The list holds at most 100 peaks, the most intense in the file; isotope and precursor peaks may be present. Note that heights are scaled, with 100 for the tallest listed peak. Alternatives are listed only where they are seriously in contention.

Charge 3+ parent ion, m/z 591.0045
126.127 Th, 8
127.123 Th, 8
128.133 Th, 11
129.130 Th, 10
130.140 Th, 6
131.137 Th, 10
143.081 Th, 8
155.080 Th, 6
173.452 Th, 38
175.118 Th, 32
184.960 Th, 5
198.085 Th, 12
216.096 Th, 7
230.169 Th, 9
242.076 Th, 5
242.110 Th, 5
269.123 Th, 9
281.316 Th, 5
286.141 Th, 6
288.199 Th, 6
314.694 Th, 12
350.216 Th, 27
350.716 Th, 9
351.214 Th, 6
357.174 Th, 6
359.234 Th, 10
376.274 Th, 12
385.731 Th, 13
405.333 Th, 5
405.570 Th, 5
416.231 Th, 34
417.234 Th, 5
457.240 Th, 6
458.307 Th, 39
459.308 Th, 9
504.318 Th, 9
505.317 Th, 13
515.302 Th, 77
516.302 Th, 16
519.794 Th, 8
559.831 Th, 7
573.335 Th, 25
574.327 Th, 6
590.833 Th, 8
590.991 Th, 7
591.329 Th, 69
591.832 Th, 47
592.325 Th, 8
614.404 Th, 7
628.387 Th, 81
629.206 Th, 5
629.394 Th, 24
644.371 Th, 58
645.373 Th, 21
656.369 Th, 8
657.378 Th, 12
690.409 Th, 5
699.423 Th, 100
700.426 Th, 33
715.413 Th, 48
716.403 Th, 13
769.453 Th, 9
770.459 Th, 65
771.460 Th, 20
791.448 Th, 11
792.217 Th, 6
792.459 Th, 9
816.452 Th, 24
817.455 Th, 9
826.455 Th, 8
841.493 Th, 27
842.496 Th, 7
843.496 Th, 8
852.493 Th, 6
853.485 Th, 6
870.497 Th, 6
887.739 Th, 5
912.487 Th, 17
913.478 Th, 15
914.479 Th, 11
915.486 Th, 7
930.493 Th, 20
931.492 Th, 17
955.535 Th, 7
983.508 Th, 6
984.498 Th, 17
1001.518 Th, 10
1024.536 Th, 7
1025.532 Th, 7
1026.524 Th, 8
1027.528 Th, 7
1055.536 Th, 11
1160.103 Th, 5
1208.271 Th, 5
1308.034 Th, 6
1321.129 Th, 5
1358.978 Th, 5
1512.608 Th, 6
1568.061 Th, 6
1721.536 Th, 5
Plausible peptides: {"[TMT6plex]-ADVIAAANTAADVALR": 0.99}
Monoisotopic mass: 1769.9839 Da
Precursor error: +4.4 ppm
Bond coverage: 14 of 15
Protein's organism: Arabidopsis thaliana
Neutral mass: 1769.992 Da
Fragment ions:
m/z 126.127: reporter ion
m/z 127.123: reporter ion
m/z 128.133: reporter ion
m/z 129.130: reporter ion
m/z 130.140: reporter ion
m/z 131.137: reporter ion
m/z 143.081: internal AA
m/z 175.118: y1
m/z 198.085: internal NT-H2O
m/z 216.096: internal NT
m/z 230.169: tag ion
m/z 286.141: internal ADV
m/z 288.199: y2
m/z 357.174: internal AADV
m/z 359.234: y3
m/z 416.231: b2
m/z 417.234: b2 M+1
m/z 457.240: y9-NH3++
m/z 458.307: y4
m/z 459.308: y4 M+1
m/z 515.302: b3
m/z 516.302: b3 M+1
m/z 573.335: y5
m/z 628.387: b4
m/z 629.394: b4 M+1
m/z 644.371: y6
m/z 645.373: y6 M+1
m/z 699.423: b5
m/z 700.426: b5 M+1
m/z 715.413: y7
m/z 770.459: b6
m/z 771.460: b6 M+1
m/z 816.452: y8
m/z 817.455: y8 M+1
m/z 841.493: b7
m/z 842.496: b7 M+1
m/z 843.496: b7 M+2
m/z 912.487: y9-H2O
m/z 913.478: y9-NH3
m/z 914.479: y9-NH3 M+1
m/z 915.486: y9-NH3 M+2
m/z 930.493: y9
m/z 931.492: y9 M+1
m/z 955.535: b8
m/z 983.508: y10-H2O
m/z 984.498: y10-NH3
m/z 1001.518: y10
m/z 1055.536: y11-NH3

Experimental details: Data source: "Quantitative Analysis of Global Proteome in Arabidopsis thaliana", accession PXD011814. The sample comes from Arabidopsis thaliana. Proteins were proteolysed with trypsin. The peptide ions were fragmented by HCD; the mass spectrometer was Q Exactive.